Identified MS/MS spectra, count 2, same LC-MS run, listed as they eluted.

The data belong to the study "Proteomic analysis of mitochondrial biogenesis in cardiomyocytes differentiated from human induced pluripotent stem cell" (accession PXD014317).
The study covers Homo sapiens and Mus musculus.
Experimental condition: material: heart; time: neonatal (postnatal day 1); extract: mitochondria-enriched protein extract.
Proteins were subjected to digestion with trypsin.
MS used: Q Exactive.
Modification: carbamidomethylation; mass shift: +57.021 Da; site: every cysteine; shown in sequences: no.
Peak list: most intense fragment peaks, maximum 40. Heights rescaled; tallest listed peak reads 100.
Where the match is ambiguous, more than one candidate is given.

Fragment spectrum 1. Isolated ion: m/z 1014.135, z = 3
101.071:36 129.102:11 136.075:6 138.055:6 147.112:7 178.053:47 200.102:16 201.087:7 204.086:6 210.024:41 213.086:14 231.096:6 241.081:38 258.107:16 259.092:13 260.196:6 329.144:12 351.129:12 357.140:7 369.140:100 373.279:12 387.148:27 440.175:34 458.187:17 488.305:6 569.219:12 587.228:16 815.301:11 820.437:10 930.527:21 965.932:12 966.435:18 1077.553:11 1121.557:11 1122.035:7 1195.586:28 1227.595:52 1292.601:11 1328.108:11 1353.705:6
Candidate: EEQAEPDGTEEADKSAYLM(ox)GLNSADLLK
How sure: highly likely
PTMs: oxidation on M19
Monoisotopic mass: 3039.3867 Da
Intensity explained: 74%
Observed mass: 3039.383 Da
Peak labels: 369.14 [b3-H2O], 1227.60 [y23^2], 241.08 [b2-H2O], 101.07 [Q immonium], 440.18 [b4-H2O], 1195.59 [y23-CH4SO^2], 387.15 [b3], 930.53 [y9], 458.19 [b4], 587.23 [b5], 200.10 [internal QA], 258.11 [internal EQ], 213.09 [internal PD], 259.09 [b2], 329.14 [internal EQA], 373.28 [y3], 569.22 [b5-H2O], 1121.56 [y21^2], 129.10 [y1-H2O], 1077.55 [y10], 820.44 [y15^2], 147.11 [y1], 201.09 [internal AE], 231.10 [a2], 488.31 [y4], 1353.71 [y12], 260.20 [y2], 136.08 [Y immonium]

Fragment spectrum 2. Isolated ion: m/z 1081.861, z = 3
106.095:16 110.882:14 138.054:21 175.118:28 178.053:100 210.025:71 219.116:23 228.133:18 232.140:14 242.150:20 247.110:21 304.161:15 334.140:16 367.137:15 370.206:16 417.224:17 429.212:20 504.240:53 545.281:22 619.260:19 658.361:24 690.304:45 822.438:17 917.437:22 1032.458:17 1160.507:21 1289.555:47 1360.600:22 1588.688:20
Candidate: M(ox)VSLLQEKNDLQLQVQAEQDNLADAEER
How sure: highly likely
PTMs: oxidation on M1
Monoisotopic mass: 3242.5725 Da
Intensity explained: 55%
Observed mass: 3242.561 Da
Peak labels: 504.24 [y4], 1289.56 [y11], 690.30 [y6], 175.12 [y1], 219.12 [a2], 1360.60 [y12], 917.44 [y8], 247.11 [b2], 1160.51 [y10], 242.15 [internal LQ], 429.21 [b4-H2O], 619.26 [y5], 228.13 [internal QV], 1032.46 [y9], 370.21 [internal QLQ], 334.14 [b3], 304.16 [y2]